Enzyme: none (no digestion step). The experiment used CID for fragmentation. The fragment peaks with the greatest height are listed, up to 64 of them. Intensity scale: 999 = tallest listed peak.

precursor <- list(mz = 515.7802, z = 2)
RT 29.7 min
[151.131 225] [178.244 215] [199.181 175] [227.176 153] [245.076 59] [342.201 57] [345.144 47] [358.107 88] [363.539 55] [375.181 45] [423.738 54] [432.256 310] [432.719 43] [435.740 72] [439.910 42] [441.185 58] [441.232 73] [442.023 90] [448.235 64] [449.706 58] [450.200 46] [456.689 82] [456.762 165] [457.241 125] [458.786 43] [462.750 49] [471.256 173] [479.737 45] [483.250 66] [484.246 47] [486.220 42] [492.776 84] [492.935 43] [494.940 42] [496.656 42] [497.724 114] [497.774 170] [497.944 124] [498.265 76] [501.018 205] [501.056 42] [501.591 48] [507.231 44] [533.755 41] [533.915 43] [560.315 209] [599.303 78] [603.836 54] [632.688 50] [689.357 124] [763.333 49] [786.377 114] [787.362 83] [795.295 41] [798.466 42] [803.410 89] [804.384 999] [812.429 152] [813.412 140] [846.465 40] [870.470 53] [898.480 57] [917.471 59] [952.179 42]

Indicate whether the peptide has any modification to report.
No modifications to list.

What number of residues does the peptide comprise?
9 residues.

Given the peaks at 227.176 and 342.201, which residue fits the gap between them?
The step is 115.025; aspartate (D) has residue mass 115.027 and matches it.

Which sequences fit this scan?
ILDEQGRTV, 0.99

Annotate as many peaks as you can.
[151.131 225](?) [178.244 215](?) [199.181 175](a2) [227.176 153](b2) [245.076 59](int(DE)) [342.201 57](b3) [345.144 47](?) [358.107 88](?) [363.539 55](?) [375.181 45](?) [423.738 54](?) [432.256 310](y4) [432.719 43](?) [435.740 72](?) [439.910 42](?) [441.185 58](?) [441.232 73](?) [442.023 90](?) [448.235 64](b8-H2O++) [449.706 58](?) [450.200 46](?) [456.689 82](?) [456.762 165](?) [457.241 125](b8++) [458.786 43](?) [462.750 49](?) [471.256 173](?) [479.737 45](?) [483.250 66](?) [484.246 47](?) [486.220 42](int(LDEQ)) [492.776 84](?) [492.935 43](?) [494.940 42](?) [496.656 42](?) [497.724 114](?) [497.774 170](?) [497.944 124](?) [498.265 76](?) [501.018 205](?) [501.056 42](?) [501.591 48](?) [507.231 44](?) [533.755 41](?) [533.915 43](?) [560.315 209](y5) [599.303 78](b5) [603.836 54](?) [632.688 50](?) [689.357 124](y6) [763.333 49](?) [786.377 114](y7-H2O) [787.362 83](y7-NH3) [795.295 41](?) [798.466 42](?) [803.410 89](?) [804.384 999](y7) [812.429 152](b7) [813.412 140](?) [846.465 40](?) [870.470 53](?) [898.480 57](?) [917.471 59](y8) [952.179 42](?)

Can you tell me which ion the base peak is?
m/z 804.384 is assigned as y7, that is, the last 7 residues (DEQGRTV), charge 1+.

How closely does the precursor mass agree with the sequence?
Computed m/z 515.7800, giving +0.4 ppm error.

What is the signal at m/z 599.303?
m/z 599.303 is identified as b5, representing the first 5 residues (ILDEQ), charge 1+.